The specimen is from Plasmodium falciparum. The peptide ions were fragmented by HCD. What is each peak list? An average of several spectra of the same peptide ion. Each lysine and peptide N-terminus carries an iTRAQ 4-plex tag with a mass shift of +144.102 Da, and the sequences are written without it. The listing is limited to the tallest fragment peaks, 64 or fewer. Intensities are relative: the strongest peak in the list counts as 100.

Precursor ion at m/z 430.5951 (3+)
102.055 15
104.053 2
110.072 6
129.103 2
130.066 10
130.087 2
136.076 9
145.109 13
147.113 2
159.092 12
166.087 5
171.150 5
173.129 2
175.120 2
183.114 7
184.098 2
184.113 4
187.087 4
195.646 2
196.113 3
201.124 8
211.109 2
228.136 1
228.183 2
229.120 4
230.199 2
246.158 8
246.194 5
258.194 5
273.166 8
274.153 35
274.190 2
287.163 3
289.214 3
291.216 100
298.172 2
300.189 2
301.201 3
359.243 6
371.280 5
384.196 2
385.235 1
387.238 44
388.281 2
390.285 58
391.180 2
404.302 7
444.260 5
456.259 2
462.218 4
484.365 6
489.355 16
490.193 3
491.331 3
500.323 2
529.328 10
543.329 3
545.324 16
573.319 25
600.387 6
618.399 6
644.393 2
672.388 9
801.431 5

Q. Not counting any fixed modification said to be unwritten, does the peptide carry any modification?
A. No, none to report.

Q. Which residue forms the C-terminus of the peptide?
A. Lysine (K)

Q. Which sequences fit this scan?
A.
1) EIWVEVVK | 99%

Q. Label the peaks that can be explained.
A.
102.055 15 E immonium
104.053 2 unassigned
110.072 6 unassigned
129.103 2 unassigned
130.066 10 unassigned
130.087 2 unassigned
136.076 9 unassigned
145.109 13 tag ion
147.113 2 unassigned
159.092 12 W immonium
166.087 5 unassigned
171.150 5 unassigned
173.129 2 unassigned
175.120 2 unassigned
183.114 7 unassigned
184.098 2 unassigned
184.113 4 unassigned
187.087 4 unassigned
195.646 2 y2++
196.113 3 unassigned
201.124 8 int. VE-CO
211.109 2 int. VE-H2O
228.136 1 unassigned
228.183 2 unassigned
229.120 4 int. VE
230.199 2 unassigned
246.158 8 a1
246.194 5 unassigned
258.194 5 unassigned
273.166 8 unassigned
274.153 35 b1
274.190 2 y1-NH3
287.163 3 unassigned
289.214 3 unassigned
291.216 100 y1
298.172 2 unassigned
300.189 2 unassigned
301.201 3 unassigned
359.243 6 unassigned
371.280 5 unassigned
384.196 2 unassigned
385.235 1 unassigned
387.238 44 b2
388.281 2 unassigned
390.285 58 y2
391.180 2 unassigned
404.302 7 unassigned
444.260 5 unassigned
456.259 2 unassigned
462.218 4 unassigned
484.365 6 unassigned
489.355 16 y3
490.193 3 unassigned
491.331 3 unassigned
500.323 2 unassigned
529.328 10 unassigned
543.329 3 unassigned
545.324 16 a3
573.319 25 b3
600.387 6 y4-H2O
618.399 6 y4
644.393 2 a4
672.388 9 b4
801.431 5 b5